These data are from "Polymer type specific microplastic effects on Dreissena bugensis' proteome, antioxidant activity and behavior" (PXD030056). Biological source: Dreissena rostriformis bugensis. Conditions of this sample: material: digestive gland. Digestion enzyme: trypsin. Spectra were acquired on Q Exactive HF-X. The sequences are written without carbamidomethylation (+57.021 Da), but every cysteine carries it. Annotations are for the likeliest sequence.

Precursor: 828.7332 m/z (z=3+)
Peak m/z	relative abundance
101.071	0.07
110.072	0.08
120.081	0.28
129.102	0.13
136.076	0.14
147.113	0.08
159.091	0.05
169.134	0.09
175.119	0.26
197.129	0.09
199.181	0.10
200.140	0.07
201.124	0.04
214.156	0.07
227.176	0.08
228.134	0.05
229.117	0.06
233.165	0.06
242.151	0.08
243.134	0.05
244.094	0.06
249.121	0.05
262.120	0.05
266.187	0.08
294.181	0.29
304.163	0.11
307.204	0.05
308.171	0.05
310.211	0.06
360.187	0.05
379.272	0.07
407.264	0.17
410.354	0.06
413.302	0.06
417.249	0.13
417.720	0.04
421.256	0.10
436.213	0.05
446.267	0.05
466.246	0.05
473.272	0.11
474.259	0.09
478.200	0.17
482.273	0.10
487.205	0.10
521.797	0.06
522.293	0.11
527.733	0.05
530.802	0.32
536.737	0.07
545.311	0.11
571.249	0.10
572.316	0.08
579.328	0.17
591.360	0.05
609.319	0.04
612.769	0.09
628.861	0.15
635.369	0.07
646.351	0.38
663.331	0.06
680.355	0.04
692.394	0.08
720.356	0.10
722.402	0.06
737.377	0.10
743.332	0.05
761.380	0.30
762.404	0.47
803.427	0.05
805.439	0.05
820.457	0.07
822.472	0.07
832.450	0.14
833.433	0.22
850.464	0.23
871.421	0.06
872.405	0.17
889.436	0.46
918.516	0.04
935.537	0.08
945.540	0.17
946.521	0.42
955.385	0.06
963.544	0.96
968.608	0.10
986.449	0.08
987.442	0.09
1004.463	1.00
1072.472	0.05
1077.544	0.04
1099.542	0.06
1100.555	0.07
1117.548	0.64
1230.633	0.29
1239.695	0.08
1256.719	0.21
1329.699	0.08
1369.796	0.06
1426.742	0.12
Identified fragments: y1 147.113; y4 446.267; y6 692.394; y7 820.457; y9 1077.544; y11(2+) 663.331; y15(2+) 871.421; b8(2+) 487.205; b9 1072.472; b9(2+) 536.737; y1-18 129.102; y7-17 803.427; y8-17(2+) 466.246; b8-18 955.385; b8-18(2+) 478.200; b9-18(2+) 527.733; b10-18(2+) 571.249; a2 197.129; imm. Q 101.071; imm. H 110.072; imm. F 120.081
Proposed sequence: Q(-nh3)IDHEHETVSTFEQQFVDAIK
ID confidence: outside chance, 25%
Neutral mass: 2483.178 Da